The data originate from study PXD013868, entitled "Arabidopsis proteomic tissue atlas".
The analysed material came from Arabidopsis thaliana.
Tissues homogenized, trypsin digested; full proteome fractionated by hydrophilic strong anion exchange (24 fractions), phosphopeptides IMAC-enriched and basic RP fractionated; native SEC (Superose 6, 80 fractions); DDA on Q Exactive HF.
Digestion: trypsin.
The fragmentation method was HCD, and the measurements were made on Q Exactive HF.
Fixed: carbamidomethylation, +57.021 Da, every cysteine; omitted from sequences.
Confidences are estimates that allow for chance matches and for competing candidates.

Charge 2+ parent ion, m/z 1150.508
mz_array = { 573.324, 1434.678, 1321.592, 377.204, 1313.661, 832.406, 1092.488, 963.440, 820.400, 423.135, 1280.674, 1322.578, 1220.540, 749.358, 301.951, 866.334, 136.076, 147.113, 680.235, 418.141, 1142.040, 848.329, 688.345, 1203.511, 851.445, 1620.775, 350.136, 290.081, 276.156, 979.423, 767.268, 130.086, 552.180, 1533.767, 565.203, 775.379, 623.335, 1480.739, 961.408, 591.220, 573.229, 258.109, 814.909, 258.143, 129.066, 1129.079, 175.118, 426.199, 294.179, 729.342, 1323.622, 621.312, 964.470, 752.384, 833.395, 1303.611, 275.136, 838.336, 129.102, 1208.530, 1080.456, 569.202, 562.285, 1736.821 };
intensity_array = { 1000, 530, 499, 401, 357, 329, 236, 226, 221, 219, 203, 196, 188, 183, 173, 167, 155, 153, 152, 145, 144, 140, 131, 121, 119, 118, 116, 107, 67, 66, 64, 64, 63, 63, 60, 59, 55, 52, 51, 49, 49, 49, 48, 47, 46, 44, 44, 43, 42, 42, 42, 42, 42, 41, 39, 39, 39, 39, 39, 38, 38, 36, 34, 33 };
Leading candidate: GAECFDSVLTQEMGSDPVTEK (confidence 0.99)
PTMs: only the fixed ones; Formula: C95H150N24O38S2; Explained intensity: 68%; Bonds covered: 18 of 20
Assigned peaks: 129.066 (b2), 129.102 (y1-18), 130.086 (y1-17), 147.113 (y1), 258.109 (b3), 258.143 (y2-18), 276.156 (y2), 290.081 (internal EC), 350.136 (internal FDS), 377.204 (y3), 418.141 (b4), 423.135 (internal CFD), 552.180 (internal ECFD), 565.203 (b5), 573.324 (y5), 680.235 (b6), 688.345 (y6), 767.268 (b7), 775.379 (y7), 832.406 (y8), 838.336 (a8), 848.329 (b8-18), 866.334 (b8), 961.408 (b9-18), 963.440 (y9), 979.423 (b9), 1080.456 (b10), 1092.488 (y10), 1203.511 (y11-17), 1208.530 (b11), 1220.540 (y11), 1321.592 (y12), 1434.678 (y13), 1620.775 (y15)